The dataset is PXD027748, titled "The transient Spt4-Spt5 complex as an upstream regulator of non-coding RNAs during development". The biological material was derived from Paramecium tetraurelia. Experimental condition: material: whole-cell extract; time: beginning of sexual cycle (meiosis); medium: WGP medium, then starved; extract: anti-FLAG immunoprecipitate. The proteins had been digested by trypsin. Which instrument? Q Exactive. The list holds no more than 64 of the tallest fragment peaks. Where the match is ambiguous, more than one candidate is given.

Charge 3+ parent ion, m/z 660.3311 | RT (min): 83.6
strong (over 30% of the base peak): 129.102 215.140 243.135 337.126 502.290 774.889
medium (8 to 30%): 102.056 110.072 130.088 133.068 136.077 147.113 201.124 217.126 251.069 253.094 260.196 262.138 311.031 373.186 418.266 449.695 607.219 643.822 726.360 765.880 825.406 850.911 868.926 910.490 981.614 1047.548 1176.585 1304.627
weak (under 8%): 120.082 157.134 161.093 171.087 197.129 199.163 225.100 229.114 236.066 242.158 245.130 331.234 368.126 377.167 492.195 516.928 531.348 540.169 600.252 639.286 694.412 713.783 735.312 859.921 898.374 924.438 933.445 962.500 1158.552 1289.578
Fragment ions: 102.056 [immonium E] | 110.072 [immonium H] | 120.082 [immonium F] | 129.102 [y1-H2O] | 130.088 [y1-NH3] | 136.077 [immonium Y] | 147.113 [y1] | 201.124 [y4-NH3^2] | 215.140 [a2] | 225.100 [HS internal] | 243.135 [b2] | 245.130 [PF internal] | 260.196 [y2] | 331.234 [y3] | 373.186 [PFQ internal] | 418.266 [y4] | 531.348 [y5] | 639.286 [PFQEH internal] | 643.822 [y11-H2O^2] | 694.412 [y6] | 726.360 [y12^2] | 765.880 [y13-H2O^2] | 774.889 [y13^2] | 825.406 [y14^2] | 859.921 [y15-H2O^2] | 868.926 [y15^2] | 910.490 [y8] | 924.438 [y16-H2O^2] | 933.445 [y16^2] | 1047.548 [y9] | 1176.585 [y10] | 1304.627 [y11]
ID: LESTPFQEHSEYLSALK
Match confidence: almost certain, 99%
PTMs: none | Chemical formula: C89H135N21O30 | Precursor mass error: +1.6 ppm | Intensity explained: 63% | Protein match: Small ribosomal subunit protein uS5 (GSPATT00007690001, A0CID8)